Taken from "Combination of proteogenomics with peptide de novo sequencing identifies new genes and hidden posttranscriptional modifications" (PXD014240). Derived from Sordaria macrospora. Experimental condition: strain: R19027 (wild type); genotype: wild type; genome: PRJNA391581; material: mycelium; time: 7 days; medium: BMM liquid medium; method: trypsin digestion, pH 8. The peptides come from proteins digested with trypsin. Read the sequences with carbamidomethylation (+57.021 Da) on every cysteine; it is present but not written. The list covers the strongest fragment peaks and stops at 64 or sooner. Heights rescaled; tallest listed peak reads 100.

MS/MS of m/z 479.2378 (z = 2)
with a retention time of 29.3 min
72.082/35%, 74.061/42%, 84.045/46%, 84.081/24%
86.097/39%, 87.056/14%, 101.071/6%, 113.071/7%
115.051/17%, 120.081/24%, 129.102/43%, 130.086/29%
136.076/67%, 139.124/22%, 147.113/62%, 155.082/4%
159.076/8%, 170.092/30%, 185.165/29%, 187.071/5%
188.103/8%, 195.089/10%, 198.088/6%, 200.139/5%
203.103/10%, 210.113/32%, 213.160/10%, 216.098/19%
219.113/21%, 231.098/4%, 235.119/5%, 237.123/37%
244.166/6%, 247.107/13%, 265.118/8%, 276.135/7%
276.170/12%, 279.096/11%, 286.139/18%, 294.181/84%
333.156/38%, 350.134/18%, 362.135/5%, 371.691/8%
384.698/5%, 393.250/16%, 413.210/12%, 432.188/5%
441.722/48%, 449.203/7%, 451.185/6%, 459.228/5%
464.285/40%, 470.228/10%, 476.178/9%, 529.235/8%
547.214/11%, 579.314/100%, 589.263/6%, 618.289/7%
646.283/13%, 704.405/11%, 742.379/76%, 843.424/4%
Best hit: GGTYDAVFK (near certain, 99%)
Theoretical neutral mass: 956.4603 Da
Precursor error: +0.7 ppm
Explained intensity: 72%
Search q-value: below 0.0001
Source protein: DUF1479 domain protein (SMACR_09161, A0A8S8ZTB3)
Fragment annotation:
ion	m/z
imm(V)	72.08
imm(T)	74.06
imm(K-NH3)	84.08
a2	87.06
b2	115.05
imm(F)	120.08
y1-H2O	129.10
y1-NH3	130.09
imm(Y)	136.08
y1	147.11
GT internal	159.08
DA internal	187.07
a3	188.10
b3-H2O	198.09
b3	216.10
TY-CO internal	237.12
TY-H2O internal	247.11
TY internal	265.12
y2-H2O	276.17
YD internal	279.10
DAV internal	286.14
y2	294.18
YDA internal	350.13
y6²⁺	371.69
y3	393.25
y7-H2O²⁺	413.21
y8-H2O²⁺	441.72
YDAV internal	449.20
TYDA internal	451.19
y4	464.29
precursor-H2O²⁺	470.23
b5-H2O	476.18
b6-H2O	547.21
y5	579.31
b7-H2O	646.28
y6	742.38
y7	843.42